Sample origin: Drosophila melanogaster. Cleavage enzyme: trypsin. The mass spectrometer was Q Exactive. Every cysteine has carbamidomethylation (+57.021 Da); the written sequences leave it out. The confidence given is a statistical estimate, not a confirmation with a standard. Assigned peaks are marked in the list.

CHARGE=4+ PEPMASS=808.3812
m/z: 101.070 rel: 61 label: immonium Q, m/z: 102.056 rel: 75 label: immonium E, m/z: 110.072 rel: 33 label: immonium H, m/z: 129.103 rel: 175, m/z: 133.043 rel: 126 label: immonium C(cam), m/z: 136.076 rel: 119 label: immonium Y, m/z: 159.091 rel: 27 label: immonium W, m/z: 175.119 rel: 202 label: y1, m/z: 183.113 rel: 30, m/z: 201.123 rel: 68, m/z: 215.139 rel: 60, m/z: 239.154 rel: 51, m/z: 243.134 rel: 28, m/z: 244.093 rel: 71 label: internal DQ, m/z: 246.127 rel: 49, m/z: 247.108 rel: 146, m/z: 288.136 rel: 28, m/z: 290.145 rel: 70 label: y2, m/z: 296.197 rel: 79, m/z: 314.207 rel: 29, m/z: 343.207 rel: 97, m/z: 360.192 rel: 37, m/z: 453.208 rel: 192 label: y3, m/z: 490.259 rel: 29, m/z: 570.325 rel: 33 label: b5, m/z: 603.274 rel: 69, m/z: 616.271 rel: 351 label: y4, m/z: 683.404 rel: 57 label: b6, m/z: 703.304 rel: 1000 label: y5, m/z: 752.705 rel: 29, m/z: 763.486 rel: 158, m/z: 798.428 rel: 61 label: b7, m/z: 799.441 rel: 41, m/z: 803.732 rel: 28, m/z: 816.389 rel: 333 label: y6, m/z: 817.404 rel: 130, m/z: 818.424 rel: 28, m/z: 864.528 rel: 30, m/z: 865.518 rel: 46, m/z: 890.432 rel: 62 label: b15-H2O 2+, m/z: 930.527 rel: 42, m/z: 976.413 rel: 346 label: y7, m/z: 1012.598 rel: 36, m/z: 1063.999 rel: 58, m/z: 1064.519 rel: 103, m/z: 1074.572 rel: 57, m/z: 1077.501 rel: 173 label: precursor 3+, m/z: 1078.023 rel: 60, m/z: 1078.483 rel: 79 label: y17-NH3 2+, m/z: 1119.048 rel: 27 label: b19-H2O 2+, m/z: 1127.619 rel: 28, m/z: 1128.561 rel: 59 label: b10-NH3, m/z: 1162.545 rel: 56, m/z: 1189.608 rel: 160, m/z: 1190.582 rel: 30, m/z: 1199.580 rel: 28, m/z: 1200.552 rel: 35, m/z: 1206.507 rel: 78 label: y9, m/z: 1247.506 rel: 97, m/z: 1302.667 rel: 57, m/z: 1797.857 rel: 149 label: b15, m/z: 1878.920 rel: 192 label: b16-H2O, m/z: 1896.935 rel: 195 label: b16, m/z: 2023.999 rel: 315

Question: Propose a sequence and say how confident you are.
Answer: VKDQVIDIM[Oxidation]SWIHESVQETCLSYYDR, 98%
Probably co-isolated: VTLLDGSLLDVSIDR/2 at m/z 808.45, with 201.123 b2; 314.207 b3; 490.259 y4; 930.527 y8; 1074.572 y10; 1189.608 y11